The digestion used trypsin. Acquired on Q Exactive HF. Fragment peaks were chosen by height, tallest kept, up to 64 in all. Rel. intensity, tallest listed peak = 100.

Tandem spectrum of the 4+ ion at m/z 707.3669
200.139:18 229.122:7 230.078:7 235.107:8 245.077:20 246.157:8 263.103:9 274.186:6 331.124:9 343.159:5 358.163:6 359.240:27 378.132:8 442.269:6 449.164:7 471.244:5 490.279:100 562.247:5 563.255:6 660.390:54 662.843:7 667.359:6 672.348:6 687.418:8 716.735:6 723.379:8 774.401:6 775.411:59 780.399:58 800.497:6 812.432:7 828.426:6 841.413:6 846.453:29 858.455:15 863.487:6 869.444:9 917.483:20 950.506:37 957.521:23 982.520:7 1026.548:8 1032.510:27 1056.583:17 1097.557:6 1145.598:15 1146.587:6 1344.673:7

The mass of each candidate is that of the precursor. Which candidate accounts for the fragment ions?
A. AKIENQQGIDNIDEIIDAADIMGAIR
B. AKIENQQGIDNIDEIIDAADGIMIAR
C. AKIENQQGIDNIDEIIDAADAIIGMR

The answer is B. Tally of matched b and y ions: 15 for A, 17 for B and 14 for C.

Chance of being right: 99%
Fragment ions: b2 at 200.139 | internal-DN at 230.078 | internal-DE at 245.077 | y2 at 246.157 | internal-IDN at 343.159 | internal-IDE at 358.163 | y3 at 359.240 | b4 at 442.269 | internal-IDEI at 471.244 | y4 at 490.279 | y6 at 660.390 | b12++ at 662.843 | y7 at 775.411 | b7 at 812.432 | y8-H2O at 828.426 | b15++ at 841.413 | y8 at 846.453 | b8 at 869.444 | y9 at 917.483 | b9 at 982.520 | y10 at 1032.510 | b10 at 1097.557 | y11 at 1145.598